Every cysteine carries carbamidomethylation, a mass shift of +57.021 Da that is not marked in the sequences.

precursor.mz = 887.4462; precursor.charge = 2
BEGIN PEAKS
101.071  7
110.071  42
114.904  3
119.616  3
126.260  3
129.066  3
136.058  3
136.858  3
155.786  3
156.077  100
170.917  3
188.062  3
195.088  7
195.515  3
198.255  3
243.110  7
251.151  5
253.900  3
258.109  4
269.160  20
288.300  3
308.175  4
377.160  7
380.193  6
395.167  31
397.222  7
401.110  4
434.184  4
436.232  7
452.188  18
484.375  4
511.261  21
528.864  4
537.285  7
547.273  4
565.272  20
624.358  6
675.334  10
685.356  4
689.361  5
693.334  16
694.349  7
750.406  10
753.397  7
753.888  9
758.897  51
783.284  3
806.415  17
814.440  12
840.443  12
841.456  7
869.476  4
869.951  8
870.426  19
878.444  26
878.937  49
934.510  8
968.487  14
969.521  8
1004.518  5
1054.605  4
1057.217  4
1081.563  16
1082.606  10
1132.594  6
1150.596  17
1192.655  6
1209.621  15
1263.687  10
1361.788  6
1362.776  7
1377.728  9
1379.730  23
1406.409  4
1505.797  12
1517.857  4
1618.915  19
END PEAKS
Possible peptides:
1) EQHGLQLQSEINQLH (99%)
Modified residues: none
Chemical formula: C75H120N24O26
Monoisotopic mass: 1772.8806 Da
Error: -1.5 ppm
Explained intensity: 63%
Protein's organism: Homo sapiens
Measured neutral mass: 1772.878 Da
Labelled peaks: 156.077 is y(1); 758.897 is y(13)²⁺; 878.937 is prec-NH3²⁺; 110.071 is H immonium; 395.167 is b(3); 878.444 is prec-H2O²⁺; 1379.730 is y(12); 511.261 is y(4); 565.272 is b(5); 269.160 is y(2); 452.188 is b(4); 806.415 is b(7); 1081.563 is y(9); 693.334 is b(6); 1209.621 is y(10); 968.487 is y(8); 397.222 is y(3); 195.088 is internal HG; 101.071 is Q immonium; 377.160 is b(3)-H2O; 243.110 is internal NQ; 436.232 is internal QHGL; 753.397 is y(6); 380.193 is y(3)-NH3; 251.151 is y(2)-H2O; 258.109 is b(2); 434.184 is b(4)-H2O

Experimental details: Species of origin: Homo sapiens. Fragmentation was carried out by HCD.